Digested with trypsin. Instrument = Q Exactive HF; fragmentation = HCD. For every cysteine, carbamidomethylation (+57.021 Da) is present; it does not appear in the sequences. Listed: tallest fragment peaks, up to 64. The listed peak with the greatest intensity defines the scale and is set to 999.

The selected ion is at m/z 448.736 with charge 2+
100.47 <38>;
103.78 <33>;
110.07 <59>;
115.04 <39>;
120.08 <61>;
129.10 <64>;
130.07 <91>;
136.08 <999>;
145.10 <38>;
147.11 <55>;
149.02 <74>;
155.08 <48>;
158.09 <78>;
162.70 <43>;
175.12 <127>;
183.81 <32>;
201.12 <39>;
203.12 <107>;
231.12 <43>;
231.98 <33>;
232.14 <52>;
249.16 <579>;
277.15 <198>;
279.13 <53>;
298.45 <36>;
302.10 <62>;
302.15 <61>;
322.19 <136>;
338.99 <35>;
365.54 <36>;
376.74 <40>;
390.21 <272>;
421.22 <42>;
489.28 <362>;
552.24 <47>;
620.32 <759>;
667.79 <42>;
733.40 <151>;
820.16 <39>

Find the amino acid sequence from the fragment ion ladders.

The precursor ion at m/z 448.736 carries charge 2+, so its neutral mass is 895.457 Da.

y fragments, read from the C-terminus, starting with one water and one proton (19.018):
y1 175.12: +156.10 = R
y2 232.14: +57.02 = G
y4 390.21: +158.07 = a gap (could be A + S, or G + T, in either order)
y5 489.28: +99.07 = V
y6 620.32: +131.04 = M
y7 733.40: +113.08 = L/I
From the final y ion to the whole peptide (MH+): 163.06 = Y

Combined: YLMV{158.07}GR. These steps give only the mass of each gap. Each L may be isoleucine.

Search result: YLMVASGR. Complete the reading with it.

AS accounts for the 158.07 gap (calc. 158.069).
The peptide's calculated mass is 895.459 Da.

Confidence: 0.99
Annotation: 136.08 [imm(Y)] | 158.09 [y1-NH3] | 175.12 [y1] | 203.12 [internal MV-CO] | 231.12 [internal MV] | 232.14 [y2] | 249.16 [a2] | 277.15 [b2] | 302.15 [y3-NH3] | 390.21 [y4] | 489.28 [y5] | 620.32 [y6] | 733.40 [y7]